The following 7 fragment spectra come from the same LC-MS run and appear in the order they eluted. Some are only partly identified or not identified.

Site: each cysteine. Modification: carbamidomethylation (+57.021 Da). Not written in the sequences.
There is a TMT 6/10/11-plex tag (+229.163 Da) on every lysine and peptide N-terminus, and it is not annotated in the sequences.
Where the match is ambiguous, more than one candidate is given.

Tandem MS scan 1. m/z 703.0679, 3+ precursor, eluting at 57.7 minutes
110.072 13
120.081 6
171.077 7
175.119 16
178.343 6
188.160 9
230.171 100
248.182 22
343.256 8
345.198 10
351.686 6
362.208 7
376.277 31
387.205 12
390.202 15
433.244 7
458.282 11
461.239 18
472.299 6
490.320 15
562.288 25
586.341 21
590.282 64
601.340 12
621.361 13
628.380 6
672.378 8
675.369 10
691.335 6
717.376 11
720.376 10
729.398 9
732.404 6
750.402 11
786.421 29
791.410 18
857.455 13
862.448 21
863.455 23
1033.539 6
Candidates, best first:
1) ATNGSGQATSTAELLVK via the M+1 peak (confidence 60%)
Explained peaks: 376.277 (y1 +K) | 717.376 (b6) | 230.171 (cleaved tag)

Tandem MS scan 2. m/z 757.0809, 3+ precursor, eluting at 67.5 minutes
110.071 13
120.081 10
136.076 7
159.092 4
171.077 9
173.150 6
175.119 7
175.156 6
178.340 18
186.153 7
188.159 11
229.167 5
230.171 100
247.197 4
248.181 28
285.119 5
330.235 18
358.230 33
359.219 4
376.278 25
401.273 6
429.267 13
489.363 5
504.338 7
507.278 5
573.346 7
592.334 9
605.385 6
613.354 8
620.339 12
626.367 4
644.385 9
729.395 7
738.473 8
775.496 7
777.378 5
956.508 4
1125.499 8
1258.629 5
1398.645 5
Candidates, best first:
1) QAPSIATIGSTCDLNLK, carrying a sodium ion in place of a proton (+21.982 Da) at an undetermined site (confidence 40%)
Explained peaks: 376.278 (y1 +K) | 489.363 (y2 +L) | 1258.629 (y9) | 956.508 (y16^2) | 358.230 (b1 +Q) | 429.267 (b2 +A) | 613.354 (b4 +PS) | 330.235 (a1) | 401.273 (a2) | 230.171 (cleaved tag)

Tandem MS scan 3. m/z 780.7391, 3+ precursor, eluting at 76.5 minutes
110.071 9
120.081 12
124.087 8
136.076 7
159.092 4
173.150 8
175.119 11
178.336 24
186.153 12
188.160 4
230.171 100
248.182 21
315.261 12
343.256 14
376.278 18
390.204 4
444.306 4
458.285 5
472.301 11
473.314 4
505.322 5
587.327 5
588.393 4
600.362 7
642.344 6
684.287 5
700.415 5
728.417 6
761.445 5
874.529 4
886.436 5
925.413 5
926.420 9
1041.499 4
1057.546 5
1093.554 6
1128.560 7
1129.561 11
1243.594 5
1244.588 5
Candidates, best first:
1) LEQQVDDLEGSLEQEK plus a sodium ion in place of a proton (+21.982 Da), site not determined (confidence 40%)
Explained peaks: 376.278 (y1 +K) | 505.322 (y2 +E) | 642.344 (y9^2) | 343.256 (b1 +L) | 472.301 (b2 +E) | 600.362 (b3 +Q) | 728.417 (b4 +Q) | 1057.546 (b7 +VDD) | 315.261 (a1) | 444.306 (a2) | 230.171 (cleaved tag)

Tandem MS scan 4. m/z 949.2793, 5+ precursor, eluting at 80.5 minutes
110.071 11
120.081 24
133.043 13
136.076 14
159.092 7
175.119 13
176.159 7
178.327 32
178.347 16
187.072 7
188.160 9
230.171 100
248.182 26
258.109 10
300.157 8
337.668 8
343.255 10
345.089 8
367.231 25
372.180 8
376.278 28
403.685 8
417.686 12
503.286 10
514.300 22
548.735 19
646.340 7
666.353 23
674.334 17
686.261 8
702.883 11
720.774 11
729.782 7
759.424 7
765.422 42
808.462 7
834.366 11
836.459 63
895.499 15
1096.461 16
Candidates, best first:
1) HFCCFDCDSILAGEIYVMVNDKPVCKPCYVK via the M+1 peak (confidence 75%)
2) HFCCFDCDSILAGEIYVMVN(deam)DKPVCKPCYVK (confidence 10%)
Source protein: Testin (TES, Q9UGI8)
Protein's organism: Homo sapiens
Explained peaks for the leading candidate: 376.278 (y1 +K) | 895.499 (y5) | 367.231 (b1 +H) | 514.300 (b2 +F) | 674.334 (b3 +C) | 337.668 (b3^2) | 834.366 (b4 +C) | 417.686 (b4^2) | 1096.461 (b6 +FD) | 548.735 (b6^2) | 686.261 (b8^2 +CD) | 729.782 (b9^2 +S) | 720.774 (b9-18^2) | 646.340 (a3) | 258.109 (internal AGE) | 300.157 (internal GEI) | 110.071 (immonium H) | 120.081 (immonium F) | 133.043 (immonium C(cam)) | 136.076 (immonium Y) | 230.171 (cleaved tag)

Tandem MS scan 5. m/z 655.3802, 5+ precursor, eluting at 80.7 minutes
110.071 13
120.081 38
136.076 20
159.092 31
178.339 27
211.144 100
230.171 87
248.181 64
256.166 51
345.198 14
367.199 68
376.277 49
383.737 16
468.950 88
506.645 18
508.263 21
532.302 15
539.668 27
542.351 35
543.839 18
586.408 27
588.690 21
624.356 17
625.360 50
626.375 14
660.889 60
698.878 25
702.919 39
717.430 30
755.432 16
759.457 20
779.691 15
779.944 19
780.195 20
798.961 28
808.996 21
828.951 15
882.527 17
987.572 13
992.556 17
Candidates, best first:
1) ESKKEDLVFIFWAPESAPLK plus a sodium ion in place of a proton (+21.982 Da), site not determined (confidence 40%)
Explained peaks: 376.277 (y1 +K) | 586.408 (y3 +PL) | 992.556 (y7) | 532.302 (y8^2 +A) | 698.878 (y10^2 +FW) | 755.432 (y11^2 +I) | 828.951 (y12^2 +F) | 702.919 (b6^2) | 468.950 (b6^3) | 759.457 (b7^2 +L) | 506.645 (b7^3) | 808.996 (b8^2 +V) | 539.668 (b8^3) | 882.527 (b9^2 +F) | 588.690 (b9^3) | 626.375 (b10^3 +I) | 120.081 (immonium F) | 159.092 (immonium W) | 230.171 (cleaved tag)

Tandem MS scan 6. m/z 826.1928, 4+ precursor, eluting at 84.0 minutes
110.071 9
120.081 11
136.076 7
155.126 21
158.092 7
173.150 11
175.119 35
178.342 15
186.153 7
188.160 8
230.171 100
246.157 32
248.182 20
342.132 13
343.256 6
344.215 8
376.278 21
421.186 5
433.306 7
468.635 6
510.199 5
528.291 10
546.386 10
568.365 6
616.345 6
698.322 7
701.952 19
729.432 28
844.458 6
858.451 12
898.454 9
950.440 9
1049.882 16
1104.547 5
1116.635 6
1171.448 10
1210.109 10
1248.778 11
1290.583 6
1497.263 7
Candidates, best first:
1) KKLETDISQMQGEMEDILQEAR with a sodium ion in place of a proton (+21.982 Da) (unlocalised) (confidence 40%)
Explained peaks: 175.119 (y1 +R) | 246.157 (y2 +A) | 616.345 (y5 +LQE) | 729.432 (y6 +I) | 844.458 (y7 +D) | 1104.547 (y9 +ME) | 950.440 (y16^2) | 701.952 (b6^2) | 858.451 (b16^3) | 158.092 (y1-17) | 230.171 (cleaved tag)

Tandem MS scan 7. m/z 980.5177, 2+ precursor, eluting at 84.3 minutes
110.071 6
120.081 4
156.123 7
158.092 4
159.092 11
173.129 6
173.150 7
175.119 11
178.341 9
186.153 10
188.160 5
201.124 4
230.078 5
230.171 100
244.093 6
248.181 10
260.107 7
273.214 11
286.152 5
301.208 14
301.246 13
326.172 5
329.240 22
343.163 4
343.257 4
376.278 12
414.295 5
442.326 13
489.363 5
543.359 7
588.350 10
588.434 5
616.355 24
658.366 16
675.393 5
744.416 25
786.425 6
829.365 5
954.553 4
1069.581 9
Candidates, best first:
1) LGTDQPLDQATISLQM (confidence 85%)
Bonds covered: 5 of 15
Source protein: Calponin-1 (CNN1, P51911)
Protein's organism: Homo sapiens
Explained peaks: 343.257 (b1 +L) | 616.355 (b4 +GTD) | 744.416 (b5 +Q) | 954.553 (b7 +PL) | 1069.581 (b8 +D) | 260.107 (y2-18) | 230.171 (cleaved tag)

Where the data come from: Sampled organism(s): Homo sapiens. The study screens proteins in lower extremity arteries from patients with type 2 diabetes and from non-diabetic controls to find therapeutic targets for diabetic vascular complications. Three diabetic and three control artery samples, obtained at amputation, were labelled with a 6-plex TMT and measured together in repeated injections. Sample details: material: lower extremity artery. enzyme=trypsin. Precursors were fragmented using HCD; instrument: TripleTOF 5600.